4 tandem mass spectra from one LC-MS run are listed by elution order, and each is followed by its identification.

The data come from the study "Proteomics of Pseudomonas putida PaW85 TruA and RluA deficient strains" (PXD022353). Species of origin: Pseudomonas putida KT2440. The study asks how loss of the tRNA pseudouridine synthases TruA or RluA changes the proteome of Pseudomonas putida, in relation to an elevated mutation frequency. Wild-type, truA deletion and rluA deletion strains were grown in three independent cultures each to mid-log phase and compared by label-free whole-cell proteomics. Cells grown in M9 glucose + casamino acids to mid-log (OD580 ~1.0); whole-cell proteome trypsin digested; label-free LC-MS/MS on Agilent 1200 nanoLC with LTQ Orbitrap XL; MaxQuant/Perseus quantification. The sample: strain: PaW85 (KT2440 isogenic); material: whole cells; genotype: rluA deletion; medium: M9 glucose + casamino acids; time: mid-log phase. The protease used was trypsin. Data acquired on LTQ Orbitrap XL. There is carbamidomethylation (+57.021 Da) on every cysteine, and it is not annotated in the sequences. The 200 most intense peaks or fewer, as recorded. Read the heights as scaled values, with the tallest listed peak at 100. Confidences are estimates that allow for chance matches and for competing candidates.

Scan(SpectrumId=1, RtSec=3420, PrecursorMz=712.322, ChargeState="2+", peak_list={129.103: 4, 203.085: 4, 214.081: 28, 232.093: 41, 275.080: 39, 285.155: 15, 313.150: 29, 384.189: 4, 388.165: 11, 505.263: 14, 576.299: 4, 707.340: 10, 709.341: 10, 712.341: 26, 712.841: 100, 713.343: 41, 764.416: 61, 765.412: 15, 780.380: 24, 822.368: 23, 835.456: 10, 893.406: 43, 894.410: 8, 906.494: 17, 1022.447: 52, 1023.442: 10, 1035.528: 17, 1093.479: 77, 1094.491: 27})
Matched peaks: [(505.263, "y4"), (576.299, "y5 +A"), (707.340, "y6 +M"), (822.368, "y7 +D"), (893.406, "y8 +A"), (1022.447, "y9 +E"), (1093.479, "y10 +A"), (232.093, "b3 +SGS"), (129.103, "y1-H2O"), (214.081, "b3-H2O"), (313.150, "b4-H2O"), (384.189, "b5-H2O"), (203.085, "MA internal"), (894.410, "y8 isotope"), (1023.442, "y9 isotope"), (1094.491, "y10 isotope")]
Assignment: SGSVAEADMATQEK
Assignment confidence: 99%
Mods: none
Monoisotopic mass: 1422.6297 Da
Bonds covered: 8 of 13
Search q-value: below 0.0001
Observed mass: 1422.629 Da
Probable second peptide in the scan: CNIEAAPGIHGQR (2+), giving b2 275.080, b3 388.165, y7 764.416, y8 835.456, y9 906.494, y10 1035.528

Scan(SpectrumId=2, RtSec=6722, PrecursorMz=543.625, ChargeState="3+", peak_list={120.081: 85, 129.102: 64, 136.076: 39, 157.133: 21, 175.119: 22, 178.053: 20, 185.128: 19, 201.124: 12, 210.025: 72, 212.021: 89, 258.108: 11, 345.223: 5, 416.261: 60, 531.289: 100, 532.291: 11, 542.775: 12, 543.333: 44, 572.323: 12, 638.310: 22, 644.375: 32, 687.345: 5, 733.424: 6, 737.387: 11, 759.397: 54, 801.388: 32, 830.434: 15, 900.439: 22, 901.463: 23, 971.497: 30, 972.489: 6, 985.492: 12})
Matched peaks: [(175.119, "y1 +R"), (345.223, "y3 +AV"), (416.261, "y4 +A"), (531.289, "y5 +D"), (644.375, "y6 +L"), (759.397, "y7 +D"), (830.434, "y8 +A"), (901.463, "y9 +A"), (985.492, "b10"), (258.108, "AAD internal"), (532.291, "y5 isotope")]
Assignment: AKQADLTAADLDAAVR
Assignment confidence: 99%
Mods: none
Monoisotopic mass: 1627.8529 Da
Bonds covered: 8 of 15
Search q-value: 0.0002
Observed mass: 1627.853 Da

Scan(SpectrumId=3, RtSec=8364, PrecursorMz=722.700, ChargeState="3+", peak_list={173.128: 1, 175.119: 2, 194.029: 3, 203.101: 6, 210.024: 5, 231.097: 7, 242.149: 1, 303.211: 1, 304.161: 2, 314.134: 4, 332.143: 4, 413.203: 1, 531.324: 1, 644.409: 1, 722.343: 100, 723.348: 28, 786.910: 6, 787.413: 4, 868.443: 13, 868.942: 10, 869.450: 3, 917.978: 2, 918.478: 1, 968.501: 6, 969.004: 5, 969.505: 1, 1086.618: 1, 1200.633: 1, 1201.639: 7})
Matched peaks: [(303.211, "y2 +RK"), (531.324, "y4 +LD"), (644.409, "y5 +I"), (1086.618, "y9"), (786.910, "y14++"), (868.443, "y15++ +Y"), (917.978, "y16++ +V"), (968.501, "y17++ +T"), (231.097, "b2 +TE"), (332.143, "b3 +T"), (314.134, "b3-H2O"), (413.203, "b4-H2O"), (203.101, "a2"), (787.413, "y14++ isotope"), (868.942, "y15++ isotope"), (869.450, "y15++ 2nd isotope"), (918.478, "y16++ isotope"), (969.004, "y17++ isotope"), (969.505, "y17++ 2nd isotope")]
Assignment: TETVYGADDKLDDVILDRK
Assignment confidence: 90%
Mods: none
Monoisotopic mass: 2165.0852 Da
Bonds covered: 8 of 18
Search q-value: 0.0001
Observed mass: 2165.078 Da

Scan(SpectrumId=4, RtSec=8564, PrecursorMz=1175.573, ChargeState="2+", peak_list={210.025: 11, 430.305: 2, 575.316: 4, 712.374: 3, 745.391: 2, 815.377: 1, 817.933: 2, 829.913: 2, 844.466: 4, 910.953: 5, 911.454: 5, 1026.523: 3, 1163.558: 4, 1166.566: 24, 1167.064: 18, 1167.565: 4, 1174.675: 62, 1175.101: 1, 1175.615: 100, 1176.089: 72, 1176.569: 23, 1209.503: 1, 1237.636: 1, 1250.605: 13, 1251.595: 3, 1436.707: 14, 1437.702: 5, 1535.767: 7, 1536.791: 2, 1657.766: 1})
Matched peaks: [(575.316, "y5"), (712.374, "y6 +H"), (1026.523, "y9 +GAW"), (1163.558, "y10 +H"), (1250.605, "y11 +S"), (1436.707, "y13 +SV"), (1535.767, "y14 +V"), (817.933, "y15++ +V"), (910.953, "y17++ +AD"), (815.377, "b8"), (1166.566, "p-H2O++"), (911.454, "y17++ isotope"), (1167.064, "p-H2O++ isotope"), (1167.565, "p-H2O++ 2nd isotope"), (1437.702, "y13 isotope")]
Assignment: EALTDADVVSVSHGAWHGELTR
Assignment confidence: 90%
Mods: none
Monoisotopic mass: 2349.1349 Da
Bonds covered: 9 of 21
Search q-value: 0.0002
Observed mass: 2349.131 Da